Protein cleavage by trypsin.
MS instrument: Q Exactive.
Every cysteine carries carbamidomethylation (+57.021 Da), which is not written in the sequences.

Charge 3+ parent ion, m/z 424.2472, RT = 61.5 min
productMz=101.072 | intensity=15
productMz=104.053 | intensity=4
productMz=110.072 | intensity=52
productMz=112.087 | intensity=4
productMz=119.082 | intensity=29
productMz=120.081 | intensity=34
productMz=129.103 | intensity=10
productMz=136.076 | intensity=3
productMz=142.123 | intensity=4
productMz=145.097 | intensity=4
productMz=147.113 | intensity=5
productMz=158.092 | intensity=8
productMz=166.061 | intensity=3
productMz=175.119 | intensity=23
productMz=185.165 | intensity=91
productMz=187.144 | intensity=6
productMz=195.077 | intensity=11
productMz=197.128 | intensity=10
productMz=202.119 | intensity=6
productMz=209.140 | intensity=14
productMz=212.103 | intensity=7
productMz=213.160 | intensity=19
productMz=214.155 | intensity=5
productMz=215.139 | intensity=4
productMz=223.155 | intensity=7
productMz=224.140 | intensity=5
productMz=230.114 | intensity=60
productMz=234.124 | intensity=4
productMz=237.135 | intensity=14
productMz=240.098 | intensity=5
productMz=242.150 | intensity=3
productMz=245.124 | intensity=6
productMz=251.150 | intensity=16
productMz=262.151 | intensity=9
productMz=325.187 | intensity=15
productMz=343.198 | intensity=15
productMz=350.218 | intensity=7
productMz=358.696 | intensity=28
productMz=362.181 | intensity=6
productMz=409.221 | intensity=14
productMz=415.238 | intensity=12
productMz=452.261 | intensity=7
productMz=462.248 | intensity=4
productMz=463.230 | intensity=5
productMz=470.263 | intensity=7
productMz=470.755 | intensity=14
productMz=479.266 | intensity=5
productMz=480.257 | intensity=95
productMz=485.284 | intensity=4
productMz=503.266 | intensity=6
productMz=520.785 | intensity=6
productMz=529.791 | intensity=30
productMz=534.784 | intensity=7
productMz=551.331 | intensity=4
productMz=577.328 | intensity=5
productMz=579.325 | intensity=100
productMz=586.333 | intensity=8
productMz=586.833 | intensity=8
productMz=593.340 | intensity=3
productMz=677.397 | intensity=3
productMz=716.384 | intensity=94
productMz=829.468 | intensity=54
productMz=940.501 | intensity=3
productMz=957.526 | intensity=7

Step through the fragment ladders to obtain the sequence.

The precursor's neutral mass is 1269.720 Da, given m/z 424.2472 and charge 3+.

y series (read from the C-terminus; start 19.018, water plus a proton):
y1 175.119: +156.101 = R
y2 262.151: +87.032 = S
y3 409.221: +147.070 = F
y4 480.257: +71.036 = A
y5 579.325: +99.068 = V
y6 716.384: +137.059 = H
y7 829.468: +113.084 = L/I
y8 957.526: +128.058 = Q
Delta mass, final y ion to intact peptide (MH+): 313.20 = an unresolved gap

So far the sequence reads (313.20 Da)QLHVAFSR, with masses in place of the unread parts. Leu and Ile weigh the same, so both are written L.

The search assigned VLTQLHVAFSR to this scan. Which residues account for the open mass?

VLT weighs 313.200, for the gap of 313.20.
The whole peptide comes to 1269.719 Da, against 1269.720 measured.

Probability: 0.99
Peak labels: 101.072: Imm-Q, 110.072: Imm-H, 112.087: Imm-R-NH3, 120.081: Imm-F, 158.092: y1-NH3, 175.119: y1, 185.165: a2, 187.144: int. LT-CO, 197.128: int. LT-H2O, 202.119: int. TQ-CO, 209.140: int. HV-CO, 212.103: int. TQ-H2O, 213.160: b2, 214.155: int. QL-CO, 215.139: int. LT, 223.155: int. LH-CO, 230.114: int. TQ, 237.135: int. HV, 242.150: int. QL, 245.124: y2-NH3, 251.150: int. LH, 262.151: y2, 325.187: int. LTQ-H2O, 343.198: int. LTQ, 350.218: int. LHV, 358.696: y6^2, 409.221: y3, 415.238: y7^2, 462.248: y4-H2O, 463.230: y4-NH3, 470.263: y8-H2O^2, 470.755: y8-NH3^2, 479.266: y8^2, 480.257: y4, 520.785: y9-H2O^2, 529.791: y9^2, 577.328: y10-H2O^2, 579.325: y5, 586.333: y10^2, 586.833: y10^2 M+1, 716.384: y6, 829.468: y7, 940.501: y8-NH3, 957.526: y8